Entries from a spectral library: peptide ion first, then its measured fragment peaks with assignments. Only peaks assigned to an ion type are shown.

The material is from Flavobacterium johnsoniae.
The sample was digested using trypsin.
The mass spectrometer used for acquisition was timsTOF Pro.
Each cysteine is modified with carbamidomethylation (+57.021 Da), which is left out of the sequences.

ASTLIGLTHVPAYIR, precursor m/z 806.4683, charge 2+
239.111 15 internal TH
242.111 29 b3-18
260.124 11 b3
338.180 12 internal THV
355.194 48 b4-18
373.206 23 b4
451.263 12 y3
478.774 22 y8^2
525.298 10 b6-18
535.307 14 y9^2
536.818 12 b11-18^2
543.305 11 b6
563.815 28 y10^2
611.363 13 y11-18^2
619.354 251 y5
656.394 13 b7
676.918 16 y12^2
727.435 10 y13^2
757.444 32 b8
797.460 16 precursor-18^2
855.480 45 y7
956.528 154 y8
993.568 78 b10
1069.610 50 y9
1126.638 192 y10
1435.849 115 y13-18
1611.919 999 precursor
Est. probability: 0.99